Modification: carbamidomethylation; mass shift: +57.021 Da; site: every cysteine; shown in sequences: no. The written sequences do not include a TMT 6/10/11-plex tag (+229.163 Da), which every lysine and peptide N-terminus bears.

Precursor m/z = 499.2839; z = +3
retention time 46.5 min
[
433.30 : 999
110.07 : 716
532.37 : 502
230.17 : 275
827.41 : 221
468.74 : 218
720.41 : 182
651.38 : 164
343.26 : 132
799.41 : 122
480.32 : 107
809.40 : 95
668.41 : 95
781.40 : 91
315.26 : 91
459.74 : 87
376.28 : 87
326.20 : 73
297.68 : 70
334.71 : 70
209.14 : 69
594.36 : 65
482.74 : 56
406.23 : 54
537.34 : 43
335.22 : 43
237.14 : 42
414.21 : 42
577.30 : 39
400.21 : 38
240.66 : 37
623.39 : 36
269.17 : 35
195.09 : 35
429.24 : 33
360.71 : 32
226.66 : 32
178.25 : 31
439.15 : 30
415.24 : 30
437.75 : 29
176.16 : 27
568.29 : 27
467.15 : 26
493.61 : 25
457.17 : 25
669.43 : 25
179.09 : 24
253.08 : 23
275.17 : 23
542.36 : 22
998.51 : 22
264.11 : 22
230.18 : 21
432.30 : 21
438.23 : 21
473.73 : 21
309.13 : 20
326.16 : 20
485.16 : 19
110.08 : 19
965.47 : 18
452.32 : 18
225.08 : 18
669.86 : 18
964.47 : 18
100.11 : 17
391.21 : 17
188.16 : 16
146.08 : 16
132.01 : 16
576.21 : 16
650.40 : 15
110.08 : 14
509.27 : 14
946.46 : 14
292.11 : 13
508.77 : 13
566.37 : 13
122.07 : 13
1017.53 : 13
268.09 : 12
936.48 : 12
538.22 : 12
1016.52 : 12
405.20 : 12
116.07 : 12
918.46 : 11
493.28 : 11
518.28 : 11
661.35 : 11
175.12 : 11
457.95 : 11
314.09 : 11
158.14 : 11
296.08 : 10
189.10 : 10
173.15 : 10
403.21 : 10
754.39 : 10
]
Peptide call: unidentified

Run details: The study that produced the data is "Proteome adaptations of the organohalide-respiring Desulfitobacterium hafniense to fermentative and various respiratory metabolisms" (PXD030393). Sample organism: Desulfitobacterium hafniense DCB-2. Sample details: strain: DCB-2; material: cells; extract: OFF-Gel peptide fraction; fraction: 11. Proteolytic enzyme: trypsin. Instrument: Orbitrap Fusion Lumos; fragmentation: HCD.